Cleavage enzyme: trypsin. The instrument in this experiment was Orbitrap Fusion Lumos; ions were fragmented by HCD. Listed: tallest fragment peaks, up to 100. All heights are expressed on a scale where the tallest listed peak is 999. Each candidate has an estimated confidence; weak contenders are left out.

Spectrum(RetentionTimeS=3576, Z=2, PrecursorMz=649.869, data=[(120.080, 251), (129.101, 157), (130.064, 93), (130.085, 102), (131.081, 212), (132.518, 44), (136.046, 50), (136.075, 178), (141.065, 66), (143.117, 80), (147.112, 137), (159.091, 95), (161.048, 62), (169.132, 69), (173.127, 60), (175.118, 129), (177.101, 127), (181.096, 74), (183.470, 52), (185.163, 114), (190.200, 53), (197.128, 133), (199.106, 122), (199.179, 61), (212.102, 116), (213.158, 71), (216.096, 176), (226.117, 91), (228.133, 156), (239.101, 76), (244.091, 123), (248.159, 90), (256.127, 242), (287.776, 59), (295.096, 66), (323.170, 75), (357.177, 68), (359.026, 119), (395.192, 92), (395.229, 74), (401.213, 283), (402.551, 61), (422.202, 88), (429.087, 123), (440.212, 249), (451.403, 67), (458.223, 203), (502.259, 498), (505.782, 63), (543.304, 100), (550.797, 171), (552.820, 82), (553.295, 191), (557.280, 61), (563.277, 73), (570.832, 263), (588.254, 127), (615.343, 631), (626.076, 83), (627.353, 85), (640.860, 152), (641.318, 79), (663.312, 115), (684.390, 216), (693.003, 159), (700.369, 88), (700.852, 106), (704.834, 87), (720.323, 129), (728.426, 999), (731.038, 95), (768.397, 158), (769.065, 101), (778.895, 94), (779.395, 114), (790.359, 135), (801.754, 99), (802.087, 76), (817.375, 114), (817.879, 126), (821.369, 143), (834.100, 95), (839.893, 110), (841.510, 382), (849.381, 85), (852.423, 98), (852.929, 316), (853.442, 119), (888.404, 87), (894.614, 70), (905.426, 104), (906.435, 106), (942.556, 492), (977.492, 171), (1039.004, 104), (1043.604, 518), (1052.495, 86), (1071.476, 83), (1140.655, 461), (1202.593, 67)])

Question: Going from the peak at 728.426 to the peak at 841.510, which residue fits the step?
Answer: The gap comes to 113.084. The residue that fits is leucine or isoleucine (L/I), residue mass 113.084.

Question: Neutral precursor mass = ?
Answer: Subtract 1.00728 from the m/z and multiply the result by 2: 1297.723 Da.

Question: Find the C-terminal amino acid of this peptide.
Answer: R, that is, arginine.

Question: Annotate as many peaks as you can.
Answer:
y1	175.118
y3	401.213
y4	502.259
y5	615.343
y6	728.426
y7	841.510
y8	942.556
y9	1043.604
y10	1140.655
y10^2+	570.832
b2	256.127
b3	357.177
b4	458.223
b6	684.390
b4-H2O	440.212
b5-H2O	553.295
a1	131.081
a2	228.133
precursor-H2O^2+	640.860
int. PT-H2O	181.096
int. PT	199.106

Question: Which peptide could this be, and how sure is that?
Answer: (+57.02)-TPTTILLTPER - 85%

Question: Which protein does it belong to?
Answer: Heat shock 70 kDa protein 12A (HSPA12A, O43301), residues 99 to 109.

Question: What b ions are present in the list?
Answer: b2, b3, b4 and b6.

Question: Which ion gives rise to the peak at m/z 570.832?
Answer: That's y10^2+ at m/z 570.832, in other words the last 10 residues (PTTILLTPER), charge 2+.

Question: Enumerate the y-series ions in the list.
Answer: y1, y3, y4, y5, y6, y7, y8, y9 and y10.